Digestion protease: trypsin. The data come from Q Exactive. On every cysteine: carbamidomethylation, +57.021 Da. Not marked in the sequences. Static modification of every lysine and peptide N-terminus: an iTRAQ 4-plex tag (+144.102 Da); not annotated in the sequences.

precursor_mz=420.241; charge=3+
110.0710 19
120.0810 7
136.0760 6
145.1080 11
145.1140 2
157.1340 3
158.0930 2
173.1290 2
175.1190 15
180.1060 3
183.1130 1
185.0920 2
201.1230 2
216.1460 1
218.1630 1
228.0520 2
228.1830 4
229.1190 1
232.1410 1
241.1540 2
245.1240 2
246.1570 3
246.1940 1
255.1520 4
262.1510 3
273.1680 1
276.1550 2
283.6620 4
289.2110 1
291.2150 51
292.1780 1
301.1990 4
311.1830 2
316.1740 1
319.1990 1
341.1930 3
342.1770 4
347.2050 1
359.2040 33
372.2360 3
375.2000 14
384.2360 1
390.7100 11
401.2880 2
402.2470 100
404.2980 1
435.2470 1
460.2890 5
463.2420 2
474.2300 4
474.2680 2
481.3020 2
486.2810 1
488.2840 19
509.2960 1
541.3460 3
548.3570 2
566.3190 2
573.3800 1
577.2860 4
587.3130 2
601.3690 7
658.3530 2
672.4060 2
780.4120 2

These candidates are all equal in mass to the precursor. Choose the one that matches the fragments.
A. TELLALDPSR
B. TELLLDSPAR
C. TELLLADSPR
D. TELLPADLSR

The answer is A, TELLALDPSR. Matched b and y ions stand at 12 for A, 6 for B, 9 for C and 7 for D.

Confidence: 99%
Annotation: 175.1190 y1, 262.1510 y2, 359.2040 y3, 180.1060 y3^2, 474.2300 y4, 587.3130 y5, 658.3530 y6, 246.1570 b1, 375.2000 b2, 488.2840 b3, 601.3690 b4, 672.4060 b5, 158.0930 y1-NH3, 245.1240 y2-NH3, 341.1930 y3-H2O, 342.1770 y3-NH3, 218.1630 a1, 347.2050 a2, 460.2890 a3, 145.1080 intact tag